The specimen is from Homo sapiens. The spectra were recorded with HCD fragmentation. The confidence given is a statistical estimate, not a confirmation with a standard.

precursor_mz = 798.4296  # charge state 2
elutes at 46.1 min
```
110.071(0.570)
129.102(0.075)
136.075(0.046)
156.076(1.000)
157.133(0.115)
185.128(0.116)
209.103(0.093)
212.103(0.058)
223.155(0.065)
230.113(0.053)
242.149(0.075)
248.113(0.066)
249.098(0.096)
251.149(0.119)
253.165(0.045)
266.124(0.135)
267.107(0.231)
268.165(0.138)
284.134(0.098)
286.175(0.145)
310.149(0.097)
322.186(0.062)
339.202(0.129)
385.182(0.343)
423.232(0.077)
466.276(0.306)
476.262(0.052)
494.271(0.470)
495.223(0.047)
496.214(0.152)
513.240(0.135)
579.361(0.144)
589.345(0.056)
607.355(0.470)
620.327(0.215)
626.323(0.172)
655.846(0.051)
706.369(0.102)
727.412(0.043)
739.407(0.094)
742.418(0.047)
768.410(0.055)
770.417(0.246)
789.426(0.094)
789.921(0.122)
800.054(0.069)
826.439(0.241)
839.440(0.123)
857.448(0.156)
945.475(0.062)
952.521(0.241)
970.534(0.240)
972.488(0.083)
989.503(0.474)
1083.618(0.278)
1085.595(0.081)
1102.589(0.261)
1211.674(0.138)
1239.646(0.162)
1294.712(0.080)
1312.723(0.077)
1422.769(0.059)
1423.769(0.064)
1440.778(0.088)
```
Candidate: ALTAHLYSLLQTQH, probability 99%
Elemental formula: C72H114N20O21
From protein: Arfaptin-2 (ARFIP2, P53365)
Protein positions: 149-162
Species: Homo sapiens
Neutral mass: 1594.845 Da
Fragment matches:
```
110.071(0.570) Imm-H
129.102(0.075) unassigned
136.075(0.046) Imm-Y
156.076(1.000) y1
157.133(0.115) a2
185.128(0.116) b2
209.103(0.093) internal AH
212.103(0.058) internal QT-H2O
223.155(0.065) internal HL-CO
230.113(0.053) internal QT
242.149(0.075) internal LQ
248.113(0.066) unassigned
249.098(0.096) unassigned
251.149(0.119) internal HL
253.165(0.045) unassigned
266.124(0.135) y2-H2O
267.107(0.231) y2-NH3
268.165(0.138) b3-H2O
284.134(0.098) y2
286.175(0.145) b3
310.149(0.097) internal TAH
322.186(0.062) internal AHL
339.202(0.129) b4-H2O
385.182(0.343) y3
423.232(0.077) internal LTAH
466.276(0.306) a5
476.262(0.052) b5-H2O
494.271(0.470) b5
495.223(0.047) unassigned
496.214(0.152) y4-NH3
513.240(0.135) y4
579.361(0.144) a6
589.345(0.056) b6-H2O
607.355(0.470) b6
620.327(0.215) y10^2+
626.323(0.172) y5
655.846(0.051) y11^2+
706.369(0.102) y12^2+
727.412(0.043) unassigned
739.407(0.094) y6
742.418(0.047) a7
768.410(0.055) unassigned
770.417(0.246) b7
789.426(0.094) precursor-H2O^2+
789.921(0.122) precursor-NH3^2+
800.054(0.069) unassigned
826.439(0.241) y7
839.440(0.123) b8-H2O
857.448(0.156) b8
945.475(0.062) unassigned
952.521(0.241) b9-H2O
970.534(0.240) b9
972.488(0.083) unassigned
989.503(0.474) y8
1083.618(0.278) b10
1085.595(0.081) unassigned
1102.589(0.261) y9
1211.674(0.138) b11
1239.646(0.162) y10
1294.712(0.080) b12-H2O
1312.723(0.077) b12
1422.769(0.059) b13-H2O
1423.769(0.064) b13-H2O M+1
1440.778(0.088) b13
```